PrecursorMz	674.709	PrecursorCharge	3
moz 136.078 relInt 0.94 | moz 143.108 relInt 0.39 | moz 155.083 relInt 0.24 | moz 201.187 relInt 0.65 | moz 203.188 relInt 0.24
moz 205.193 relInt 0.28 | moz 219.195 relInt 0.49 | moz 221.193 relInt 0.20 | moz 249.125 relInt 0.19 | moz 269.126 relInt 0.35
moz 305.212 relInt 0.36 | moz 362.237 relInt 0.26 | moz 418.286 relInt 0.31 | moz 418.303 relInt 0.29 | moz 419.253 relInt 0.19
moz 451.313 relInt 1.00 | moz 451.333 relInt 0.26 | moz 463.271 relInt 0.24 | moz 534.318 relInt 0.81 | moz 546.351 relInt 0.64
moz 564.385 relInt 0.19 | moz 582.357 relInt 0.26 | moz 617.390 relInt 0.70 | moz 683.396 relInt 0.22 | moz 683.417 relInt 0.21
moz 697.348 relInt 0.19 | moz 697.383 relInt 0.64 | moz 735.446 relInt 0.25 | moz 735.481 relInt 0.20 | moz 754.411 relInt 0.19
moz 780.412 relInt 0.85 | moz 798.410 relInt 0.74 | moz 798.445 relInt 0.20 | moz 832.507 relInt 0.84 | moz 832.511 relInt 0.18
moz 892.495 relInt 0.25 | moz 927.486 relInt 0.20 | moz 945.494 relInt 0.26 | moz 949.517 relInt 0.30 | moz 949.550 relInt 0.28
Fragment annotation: 451.313 = y1 +K[+304.2054], 582.357 = y2 +M, 683.396 = y3 +T, 418.303 = b1 +[+304.2054]-L, 546.351 = b2 +Q, 617.390 = b3 +A, 949.550 = b6 +FQG, 136.078 = Imm-Y, 305.212 = whole tag
Peptide: [+304.2054]-LQAFQGYQVTMK[+304.2054]
ID confidence: 0.99
Chemical formula: C78[13C]14H148N22[15N]2O24S
Monoisotopic mass: 2021.1229 Da
Explained intensity: 30%
Bond coverage: 7 of 11
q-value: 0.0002
Species: Felis catus
Precursor neutral mass: 2021.105 Da
Order not fixed by the main ion series: F4-G6, Y7-V9

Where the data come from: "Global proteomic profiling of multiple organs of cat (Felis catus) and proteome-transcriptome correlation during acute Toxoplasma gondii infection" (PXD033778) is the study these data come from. The sample is from Felis catus. Experimental condition: time: 7 days post-infection. The digestion used trypsin. These spectra were measured on TripleTOF 5600.